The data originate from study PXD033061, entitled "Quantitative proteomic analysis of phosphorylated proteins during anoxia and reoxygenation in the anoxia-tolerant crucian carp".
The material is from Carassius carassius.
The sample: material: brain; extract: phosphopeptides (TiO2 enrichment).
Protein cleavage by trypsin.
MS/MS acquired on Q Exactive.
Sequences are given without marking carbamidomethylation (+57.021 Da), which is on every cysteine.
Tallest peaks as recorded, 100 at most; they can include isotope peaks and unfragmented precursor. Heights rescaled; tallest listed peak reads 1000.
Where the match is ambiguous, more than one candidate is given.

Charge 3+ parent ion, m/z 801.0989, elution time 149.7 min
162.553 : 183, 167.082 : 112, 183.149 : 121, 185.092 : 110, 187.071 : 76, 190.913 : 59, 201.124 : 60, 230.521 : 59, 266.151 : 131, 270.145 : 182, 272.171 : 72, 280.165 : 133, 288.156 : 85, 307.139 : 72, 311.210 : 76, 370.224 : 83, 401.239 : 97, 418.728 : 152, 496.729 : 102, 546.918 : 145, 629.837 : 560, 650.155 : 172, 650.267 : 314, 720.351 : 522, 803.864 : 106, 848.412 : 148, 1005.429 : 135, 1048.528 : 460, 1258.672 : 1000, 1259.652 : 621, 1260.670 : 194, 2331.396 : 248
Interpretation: SSLLLDTVNSIPLSIQTDATQGK (90%)
Modified residues: none
Monoisotopic mass: 2400.2748 Da
Precursor error: +0.0 ppm
Share of listed intensity explained: 48%
Bonds covered: 6 of 22
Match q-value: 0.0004
Measured neutral mass: 2400.275 Da
What each peak is: y12 = 1258.67; y12 2+ = 629.84; y7 = 720.35; y10 = 1048.53; b3-H2O = 270.15; y8 = 848.41; b4 = 401.24; b3 = 288.16; internal DA = 187.07; internal SL = 201.12